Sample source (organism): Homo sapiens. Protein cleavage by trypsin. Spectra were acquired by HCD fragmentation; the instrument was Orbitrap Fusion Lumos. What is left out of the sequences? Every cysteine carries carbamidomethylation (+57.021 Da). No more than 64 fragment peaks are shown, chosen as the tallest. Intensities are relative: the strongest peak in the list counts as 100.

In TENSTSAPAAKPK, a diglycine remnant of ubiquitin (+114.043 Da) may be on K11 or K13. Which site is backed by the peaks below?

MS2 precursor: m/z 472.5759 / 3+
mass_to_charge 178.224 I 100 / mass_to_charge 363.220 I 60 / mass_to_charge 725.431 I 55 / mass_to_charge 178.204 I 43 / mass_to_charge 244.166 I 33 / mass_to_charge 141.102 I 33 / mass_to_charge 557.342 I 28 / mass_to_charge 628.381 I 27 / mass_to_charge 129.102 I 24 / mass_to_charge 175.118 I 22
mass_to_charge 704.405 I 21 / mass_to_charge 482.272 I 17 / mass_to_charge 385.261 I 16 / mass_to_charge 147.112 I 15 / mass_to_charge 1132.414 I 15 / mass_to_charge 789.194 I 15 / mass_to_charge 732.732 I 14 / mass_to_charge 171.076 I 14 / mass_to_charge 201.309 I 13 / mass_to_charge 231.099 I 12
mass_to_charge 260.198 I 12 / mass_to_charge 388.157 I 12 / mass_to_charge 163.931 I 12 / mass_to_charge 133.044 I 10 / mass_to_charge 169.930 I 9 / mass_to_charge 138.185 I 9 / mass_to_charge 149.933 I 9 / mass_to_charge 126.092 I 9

K11 fits y1 at 147.112 and y2 at 244.166; the alternative, K13, fails to. Site: K11. Peptide: TENSTSAPAAK[+114.0429]PK.

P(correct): 99%
Matched peaks:
- y1-H2O, 129.102
- y1, 147.112
- b2, 231.099
- y2, 244.166
- y6 2+, 363.220
- int PAAK[+114.0429], 482.272
- y4, 557.342
- y5, 628.381
- y6, 725.431